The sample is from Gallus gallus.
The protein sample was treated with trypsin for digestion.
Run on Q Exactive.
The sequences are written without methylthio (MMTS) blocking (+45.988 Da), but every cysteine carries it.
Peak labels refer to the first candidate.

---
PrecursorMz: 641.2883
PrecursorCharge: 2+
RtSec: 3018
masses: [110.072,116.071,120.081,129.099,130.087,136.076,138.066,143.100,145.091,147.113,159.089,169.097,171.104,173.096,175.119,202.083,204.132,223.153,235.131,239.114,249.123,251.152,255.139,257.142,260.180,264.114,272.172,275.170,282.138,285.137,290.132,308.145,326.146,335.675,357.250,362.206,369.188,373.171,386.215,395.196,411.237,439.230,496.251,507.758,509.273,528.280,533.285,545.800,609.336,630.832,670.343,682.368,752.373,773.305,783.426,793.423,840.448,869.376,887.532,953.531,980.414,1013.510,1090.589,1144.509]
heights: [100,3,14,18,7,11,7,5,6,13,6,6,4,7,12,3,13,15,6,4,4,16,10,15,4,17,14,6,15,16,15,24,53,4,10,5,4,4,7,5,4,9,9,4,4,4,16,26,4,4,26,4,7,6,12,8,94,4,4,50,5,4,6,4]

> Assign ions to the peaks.
mz,ion
147.113,y1
204.132,y2
275.170,y3
362.206,y4
509.273,y5
255.139,y5^2
869.376,y8
1144.509,y10
285.137,b2
773.305,b6
130.087,y1-NH3
980.414,y9-NH3
257.142,a2
110.072,imm. H
120.081,imm. F

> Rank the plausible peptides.
HFQNMDFSAGK - 99%